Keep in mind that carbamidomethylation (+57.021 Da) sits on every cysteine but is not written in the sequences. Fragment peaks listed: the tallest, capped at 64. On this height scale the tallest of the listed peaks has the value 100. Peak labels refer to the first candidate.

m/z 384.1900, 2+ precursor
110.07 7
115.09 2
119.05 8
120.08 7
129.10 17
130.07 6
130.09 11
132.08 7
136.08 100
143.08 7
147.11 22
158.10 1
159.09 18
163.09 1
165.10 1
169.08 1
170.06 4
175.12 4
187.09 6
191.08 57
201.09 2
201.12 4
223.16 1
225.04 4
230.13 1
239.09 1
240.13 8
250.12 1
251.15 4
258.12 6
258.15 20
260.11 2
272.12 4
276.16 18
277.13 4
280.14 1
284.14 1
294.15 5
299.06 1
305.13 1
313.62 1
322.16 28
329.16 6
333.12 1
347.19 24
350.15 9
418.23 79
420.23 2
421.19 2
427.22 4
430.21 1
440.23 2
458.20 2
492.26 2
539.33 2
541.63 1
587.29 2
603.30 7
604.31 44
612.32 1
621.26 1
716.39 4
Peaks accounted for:
147.11	y1 +K
276.16	y2 +E
347.19	y3 +A
418.23	y4 +A
604.31	y5 +W
350.15	b2 +YW
421.19	b3 +A
621.26	b5 +AE
129.10	y1-18
130.09	y1-17
258.15	y2-18
587.29	y5-17
294.15	y5-17^2
322.16	a2
115.09	int AA-28
143.08	int AA
201.09	int AE
230.13	int WA-28
258.12	int WA
272.12	int AAE
329.16	int WAA
458.20	int WAAE
136.08	imm. Y
159.09	imm. W
Sequence: YWAAEK (prob. 0.98)
Elemental formula: C37H50N8O10; Calculated monoisotopic mass: 766.3650 Da; Cleavages seen: 5 of 5; Observed mass: 766.365 Da; Residues whose order the peaks leave open: none

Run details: Organism: Homo sapiens. Enzyme: trypsin. The experiment used HCD for fragmentation.